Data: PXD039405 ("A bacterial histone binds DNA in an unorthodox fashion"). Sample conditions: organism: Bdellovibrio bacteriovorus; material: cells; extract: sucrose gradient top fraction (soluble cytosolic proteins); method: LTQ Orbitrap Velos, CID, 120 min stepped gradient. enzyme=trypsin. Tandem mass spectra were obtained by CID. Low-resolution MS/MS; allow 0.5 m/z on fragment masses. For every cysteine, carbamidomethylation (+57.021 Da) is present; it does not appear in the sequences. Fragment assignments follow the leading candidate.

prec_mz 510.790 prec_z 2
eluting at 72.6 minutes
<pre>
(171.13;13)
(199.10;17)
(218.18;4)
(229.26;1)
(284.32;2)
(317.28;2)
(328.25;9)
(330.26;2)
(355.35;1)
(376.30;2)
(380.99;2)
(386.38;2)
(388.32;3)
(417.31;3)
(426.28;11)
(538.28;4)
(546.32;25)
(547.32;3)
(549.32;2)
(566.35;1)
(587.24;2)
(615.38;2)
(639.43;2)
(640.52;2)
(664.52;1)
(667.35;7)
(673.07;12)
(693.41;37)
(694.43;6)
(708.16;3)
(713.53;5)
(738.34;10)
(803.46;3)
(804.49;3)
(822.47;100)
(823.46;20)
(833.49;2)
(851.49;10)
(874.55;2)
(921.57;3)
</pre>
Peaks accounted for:
218.18 → y2
317.28 → y3
388.32 → y4
693.41 → y7
822.47 → y8
921.57 → y9
199.10 → b2
328.25 → b3
803.46 → b8
874.55 → b9
804.49 → y8-H2O
615.38 → b6-H2O
171.13 → a2
546.32 → y6 or b5
694.43 → y7 M+1
823.46 → y8 M+1
Best match: VVEFASAVAK
Probability correct: 0.99
Intensity explained: 73%
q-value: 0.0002
Source protein: mannose-1-phosphate guanylyltransferase (B9G79_04565, A0A1Z3N5X9)
Location: 138-147